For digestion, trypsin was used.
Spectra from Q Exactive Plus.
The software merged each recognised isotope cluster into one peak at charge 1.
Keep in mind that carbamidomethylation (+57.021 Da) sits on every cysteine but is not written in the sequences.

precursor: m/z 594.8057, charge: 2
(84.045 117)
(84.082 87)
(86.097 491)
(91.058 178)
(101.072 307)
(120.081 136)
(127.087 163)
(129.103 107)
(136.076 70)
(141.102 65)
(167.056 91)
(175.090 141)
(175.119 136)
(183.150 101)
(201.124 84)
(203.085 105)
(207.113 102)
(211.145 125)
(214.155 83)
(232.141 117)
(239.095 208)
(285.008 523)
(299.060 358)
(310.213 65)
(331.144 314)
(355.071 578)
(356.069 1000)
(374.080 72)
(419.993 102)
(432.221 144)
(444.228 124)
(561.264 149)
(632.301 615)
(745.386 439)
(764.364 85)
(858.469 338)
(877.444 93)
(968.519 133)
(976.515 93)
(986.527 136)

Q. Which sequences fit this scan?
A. AMQLIAEAEGR [very high]

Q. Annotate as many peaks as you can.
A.
ion	m/z
y6	632.301
Imm-L/I	86.097
y7	745.386
y8	858.469
b3	331.144
Imm-Q	101.072
y5	561.264
y4	432.221
a2	175.090
y1	175.119
y9	986.527
y9-H2O	968.519
b4	444.228
Imm-E-H2O	84.045
y2	232.141
b2	203.085

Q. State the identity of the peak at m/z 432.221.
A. The peak at m/z 432.221 is y4: the last 4 residues (AEGR), charge 1+.

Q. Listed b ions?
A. b2, b3 and b4.

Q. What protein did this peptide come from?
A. Anthranilate synthase component 1 (DP202_12320, A0A330GJD4), residues 434 to 444; the same sequence is also encoded elsewhere (other genes: 2).